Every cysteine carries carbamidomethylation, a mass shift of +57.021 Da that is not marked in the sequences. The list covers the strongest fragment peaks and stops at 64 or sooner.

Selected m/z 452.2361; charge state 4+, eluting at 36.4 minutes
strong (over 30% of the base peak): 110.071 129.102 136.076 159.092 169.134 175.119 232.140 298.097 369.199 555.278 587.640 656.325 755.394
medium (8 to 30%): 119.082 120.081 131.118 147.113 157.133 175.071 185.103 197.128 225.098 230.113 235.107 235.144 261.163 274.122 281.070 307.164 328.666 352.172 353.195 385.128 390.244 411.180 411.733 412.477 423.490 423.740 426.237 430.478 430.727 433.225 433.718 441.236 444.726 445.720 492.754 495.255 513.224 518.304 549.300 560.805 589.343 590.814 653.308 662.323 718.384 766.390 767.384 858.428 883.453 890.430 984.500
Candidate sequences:
* ICHSKPVTQVTWHGR	high
Elemental formula: C79H124N26O21S
Monoisotopic mass: 1804.9155 Da
Precursor error: -0.1 ppm
Backbone bonds with an ion: 11 of 14
From protein: Ribosome biogenesis protein BOP1 (Bop1, P97452)
Residues: 517-531
Taxon: Mus musculus
Precursor neutral mass: 1804.915 Da
Identified fragments:
| m/z | ion |
|---|---|
| 656.325 | y5+ |
| 755.394 | y6+ |
| 110.071 | imm(H) |
| 555.278 | y4+ |
| 369.199 | y3+ |
| 298.097 | internal CH |
| 232.140 | y2+ |
| 159.092 | imm(W) |
| 169.134 | internal PV-CO |
| 175.119 | y1+ |
| 230.113 | internal TQ |
| 984.500 | y8+ |
| 185.103 | y3++ |
| 883.453 | y7+ |
| 225.098 | internal HS |
| 513.224 | internal CHSK |
| 197.128 | internal PV |
| 352.172 | y3-NH3+ |
| 385.128 | internal CHS |
| 411.180 | b3+ |
| 426.237 | internal PVTQ |
| 328.666 | y5++ |
| 353.195 | internal HSK |
| 590.814 | y10++ |
| 492.754 | y8++ |
| 274.122 | b2+ |
| 433.718 | y7-NH3++ |
| 433.225 | y7-H2O++ |

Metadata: Sample species: Mus musculus. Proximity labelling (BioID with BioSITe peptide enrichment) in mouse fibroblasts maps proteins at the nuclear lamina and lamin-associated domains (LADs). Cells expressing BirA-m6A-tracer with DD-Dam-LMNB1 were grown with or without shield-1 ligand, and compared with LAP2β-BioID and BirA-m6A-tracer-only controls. Cleaved with trypsin. Acquired on LTQ Orbitrap with HCD.